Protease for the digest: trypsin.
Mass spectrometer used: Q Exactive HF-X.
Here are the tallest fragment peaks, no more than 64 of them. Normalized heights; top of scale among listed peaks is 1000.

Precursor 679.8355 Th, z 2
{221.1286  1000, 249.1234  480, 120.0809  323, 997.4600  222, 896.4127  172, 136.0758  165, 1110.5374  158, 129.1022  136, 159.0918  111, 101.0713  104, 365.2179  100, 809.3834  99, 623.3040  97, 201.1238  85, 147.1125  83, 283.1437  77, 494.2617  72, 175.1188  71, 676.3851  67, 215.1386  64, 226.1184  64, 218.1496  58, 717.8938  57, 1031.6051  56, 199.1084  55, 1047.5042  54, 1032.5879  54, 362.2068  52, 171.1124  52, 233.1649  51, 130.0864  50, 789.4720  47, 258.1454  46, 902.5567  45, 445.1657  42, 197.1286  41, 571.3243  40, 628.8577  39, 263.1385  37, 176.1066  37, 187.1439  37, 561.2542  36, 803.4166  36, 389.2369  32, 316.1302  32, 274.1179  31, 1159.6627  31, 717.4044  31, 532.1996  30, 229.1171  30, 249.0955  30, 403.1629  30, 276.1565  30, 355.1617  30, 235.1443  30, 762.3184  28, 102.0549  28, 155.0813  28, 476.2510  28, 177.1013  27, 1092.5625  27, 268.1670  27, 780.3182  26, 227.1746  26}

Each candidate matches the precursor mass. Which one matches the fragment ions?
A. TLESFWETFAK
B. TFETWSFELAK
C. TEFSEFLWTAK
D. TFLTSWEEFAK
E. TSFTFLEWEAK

Option: D; peptide: TFLTSWEEFAK.

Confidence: very high
Ions assigned: 102.0549 imm. E, 120.0809 imm. F, 129.1022 y1-H2O, 130.0864 y1-NH3, 147.1125 y1, 159.0918 imm. W, 187.1439 internal LT-CO, 197.1286 internal LT-H2O, 201.1238 y2-NH3, 215.1386 internal LT, 218.1496 y2, 221.1286 a2, 249.1234 b2, 274.1179 internal SW, 316.1302 internal WE, 362.2068 b3, 365.2179 y3, 403.1629 internal SWE, 476.2510 y4-H2O, 494.2617 y4, 532.1996 internal SWEE, 623.3040 y5, 809.3834 y6, 896.4127 y7, 997.4600 y8, 1110.5374 y9